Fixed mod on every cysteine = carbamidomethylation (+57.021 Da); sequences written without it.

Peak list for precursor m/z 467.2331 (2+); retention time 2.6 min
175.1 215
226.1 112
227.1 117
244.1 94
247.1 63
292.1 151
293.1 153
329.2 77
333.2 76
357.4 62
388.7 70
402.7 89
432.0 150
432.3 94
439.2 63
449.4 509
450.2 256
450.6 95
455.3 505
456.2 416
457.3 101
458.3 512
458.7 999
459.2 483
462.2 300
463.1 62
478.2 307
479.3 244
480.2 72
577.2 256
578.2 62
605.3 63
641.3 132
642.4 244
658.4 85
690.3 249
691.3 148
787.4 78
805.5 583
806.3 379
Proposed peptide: KDIDESAR
Confidence: very strong, 99%
Alternatives: none
Mods: none | Elemental formula: C37H64N12O16 | Monoisotopic mass: 932.4563 Da | Protein's organism: Prymnesium parvum | Observed mass: 932.452 Da
Annotated peaks: 175.1 = y1; 226.1 = b2-18; 227.1 = b2-17; 244.1 = b2; 329.2 = a3; 333.2 = y3; 458.3 = precursor-18^2+; 462.2 = y4; 463.1 = y4 isotope; 577.2 = y5; 578.2 = y5 isotope; 690.3 = y6; 787.4 = y7-18; 805.5 = y7; 806.3 = y7 isotope

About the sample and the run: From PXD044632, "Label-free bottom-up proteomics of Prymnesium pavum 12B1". This sample is of Prymnesium parvum origin. Experimental condition: strain: 12B1; material: lyophilized cell pellet; extract: tryptic peptides (urea/SDS lysate). For digestion, trypsin was used. The fragmentation method was CID, and the measurements were made on Orbitrap Fusion. Expect fragment mass errors of up to 0.5 m/z.